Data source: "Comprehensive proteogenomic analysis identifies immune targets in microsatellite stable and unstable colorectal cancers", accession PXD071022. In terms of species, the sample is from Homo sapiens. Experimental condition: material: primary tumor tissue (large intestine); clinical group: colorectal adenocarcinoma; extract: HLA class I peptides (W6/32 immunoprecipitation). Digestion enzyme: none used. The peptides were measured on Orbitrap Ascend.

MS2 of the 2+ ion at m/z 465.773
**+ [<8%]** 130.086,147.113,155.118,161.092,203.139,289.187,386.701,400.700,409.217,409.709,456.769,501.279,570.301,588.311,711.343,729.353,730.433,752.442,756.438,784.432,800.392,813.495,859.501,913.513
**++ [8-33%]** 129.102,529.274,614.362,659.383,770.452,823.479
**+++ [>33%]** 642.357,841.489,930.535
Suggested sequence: REVSGIKAA [0.90]; else KDERIKAA [0.05]
Mods: none
Matched intensity: 74%
Bonds covered: 4 of 8
Source protein: Prelamin-A/C (LMNA, P02545)
Position in protein: 72-80
Protein's organism: Homo sapiens
Observed mass: 929.531 Da
Fragment matches (best match): [(161.09, "y2"), (289.19, "y3"), (529.27, "b5"), (642.36, "b6"), (770.45, "b7"), (841.49, "b8"), (752.44, "b7-H2O"), (823.48, "b8-H2O"), (501.28, "a5"), (614.36, "a6"), (813.50, "a8"), (456.77, "precursor-H2O 2+"), (930.54, "precursor")]